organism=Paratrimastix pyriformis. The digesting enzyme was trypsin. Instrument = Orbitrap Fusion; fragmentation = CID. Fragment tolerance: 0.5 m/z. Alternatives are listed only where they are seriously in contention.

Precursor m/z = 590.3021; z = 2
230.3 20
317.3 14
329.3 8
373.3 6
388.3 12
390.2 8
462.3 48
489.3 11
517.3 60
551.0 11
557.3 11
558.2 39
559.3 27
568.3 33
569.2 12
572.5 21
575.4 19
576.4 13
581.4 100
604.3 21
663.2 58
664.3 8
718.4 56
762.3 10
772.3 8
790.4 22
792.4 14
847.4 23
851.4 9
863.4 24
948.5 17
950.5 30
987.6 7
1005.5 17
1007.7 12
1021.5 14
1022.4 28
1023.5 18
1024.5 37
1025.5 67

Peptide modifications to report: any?
Yes. What should be reported: a TMT 6/10/11-plex tag on the N-terminus.

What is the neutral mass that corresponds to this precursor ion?
1178.590 Da, which is the difference m/z − 1.00728 multiplied by 2.

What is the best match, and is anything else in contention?
[TMT6plex]-SAESWGTGR
ID confidence: firm

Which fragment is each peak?
390.2 -> y_4, 576.4 -> y_5, 663.2 -> y_6, 792.4 -> y_7, 863.4 -> y_8, 317.3 -> b_1, 388.3 -> b_2, 517.3 -> b_3, 604.3 -> b_4, 790.4 -> b_5, 847.4 -> b_6, 948.5 -> b_7, 1005.5 -> b_8, 373.3 -> y_4-NH3, 772.3 -> b_5-H2O, 987.6 -> b_8-H2O, 489.3 -> a_3, 581.4 -> p-H2O 2+, 664.3 -> y_6 iso1

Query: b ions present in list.
b1, b2, b3, b4, b5, b6, b7 and b8.

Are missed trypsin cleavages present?
No missed cleavages.